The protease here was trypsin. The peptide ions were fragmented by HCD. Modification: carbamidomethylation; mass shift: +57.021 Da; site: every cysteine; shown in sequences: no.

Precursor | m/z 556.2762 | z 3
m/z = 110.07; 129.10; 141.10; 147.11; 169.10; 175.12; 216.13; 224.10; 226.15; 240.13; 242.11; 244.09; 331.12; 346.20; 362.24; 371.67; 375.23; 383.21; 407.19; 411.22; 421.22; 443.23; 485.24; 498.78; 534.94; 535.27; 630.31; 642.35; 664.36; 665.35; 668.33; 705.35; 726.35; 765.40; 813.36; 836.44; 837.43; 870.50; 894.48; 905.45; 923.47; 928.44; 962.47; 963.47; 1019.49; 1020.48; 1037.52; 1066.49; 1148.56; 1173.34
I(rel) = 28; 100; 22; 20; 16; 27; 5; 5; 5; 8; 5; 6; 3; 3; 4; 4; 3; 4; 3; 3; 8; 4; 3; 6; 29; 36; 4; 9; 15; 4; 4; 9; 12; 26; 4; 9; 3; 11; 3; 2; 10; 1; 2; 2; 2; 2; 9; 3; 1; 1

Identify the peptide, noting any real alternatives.
APSSSSLNSATSSQSKK (confidence 99%)

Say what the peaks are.
129.10: y1-H2O, 141.10: a2, 147.11: y1, 169.10: b2, 362.24: y3, 383.21: y7^2, 630.31: b7, 664.36: y6, 765.40: y7, 836.44: y8, 923.47: y9, 1037.52: y10

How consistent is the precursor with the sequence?
Calculated m/z 556.2796 implies an error of -6.1 ppm.

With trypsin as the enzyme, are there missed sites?
Number missed: 1, directly after K16.

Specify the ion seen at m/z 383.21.
m/z 383.21 represents y7^2, namely the last 7 residues (TSSQSKK), charge 2+.